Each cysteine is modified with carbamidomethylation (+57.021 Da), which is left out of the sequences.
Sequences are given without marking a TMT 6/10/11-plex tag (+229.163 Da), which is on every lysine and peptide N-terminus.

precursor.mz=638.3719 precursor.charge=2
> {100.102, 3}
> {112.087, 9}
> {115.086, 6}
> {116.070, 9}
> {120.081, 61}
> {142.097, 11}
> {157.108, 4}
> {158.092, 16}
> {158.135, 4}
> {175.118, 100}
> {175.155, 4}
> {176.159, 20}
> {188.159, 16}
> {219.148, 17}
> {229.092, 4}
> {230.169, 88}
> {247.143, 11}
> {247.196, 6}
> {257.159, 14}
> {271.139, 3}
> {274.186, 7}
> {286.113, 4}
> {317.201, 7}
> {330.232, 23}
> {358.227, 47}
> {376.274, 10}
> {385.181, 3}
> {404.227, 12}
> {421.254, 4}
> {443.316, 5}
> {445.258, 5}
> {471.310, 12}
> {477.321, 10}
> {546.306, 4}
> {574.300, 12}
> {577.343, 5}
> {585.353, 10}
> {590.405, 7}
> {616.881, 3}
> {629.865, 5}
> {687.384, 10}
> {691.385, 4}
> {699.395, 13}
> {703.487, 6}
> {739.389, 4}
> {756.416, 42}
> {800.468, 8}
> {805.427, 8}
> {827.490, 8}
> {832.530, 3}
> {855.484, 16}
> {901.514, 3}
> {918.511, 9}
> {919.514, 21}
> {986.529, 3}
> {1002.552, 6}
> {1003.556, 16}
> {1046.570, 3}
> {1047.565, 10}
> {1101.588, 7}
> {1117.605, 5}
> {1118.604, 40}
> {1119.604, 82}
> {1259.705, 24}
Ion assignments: {"175.118": "y1 +R", "274.186": "y2 +V", "421.254": "y3 +F", "577.343": "y5 +GV", "691.385": "y6 +N", "805.427": "y7 +N", "918.511": "y8 +I", "358.227": "b1 +Q", "471.310": "b2 +I", "585.353": "b3 +N", "699.395": "b4 +N", "756.416": "b5 +G", "855.484": "b6 +V", "1002.552": "b7 +F", "157.108": "y1-H2O", "158.092": "y1-NH3", "257.159": "y2-NH3", "404.227": "y3-NH3", "739.389": "b5-NH3", "330.232": "a1", "443.316": "a2", "827.490": "a6", "219.148": "VF-CO internal", "229.092": "NN internal", "247.143": "VF internal", "271.139": "NGV internal", "286.113": "NNG internal", "385.181": "NNGV internal", "112.087": "imm(R-NH3)", "120.081": "imm(F)", "230.169": "whole tag"}
Match: QINNGVFVR (almost certain, 99%)
Modified residues: only the fixed ones | Formula: C54[13C]4H95N16[15N]O15 | Theoretical neutral mass: 1274.7298 Da | Mass error: -0.4 ppm | Species: Nematostella vectensis | Measured neutral mass: 1274.729 Da

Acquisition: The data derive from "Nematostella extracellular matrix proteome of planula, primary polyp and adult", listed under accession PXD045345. Sample source (organism): Nematostella vectensis. Experimental condition: material: decellularized mesoglea (extracellular matrix). The sample was digested using trypsin. Recorded on Q Exactive.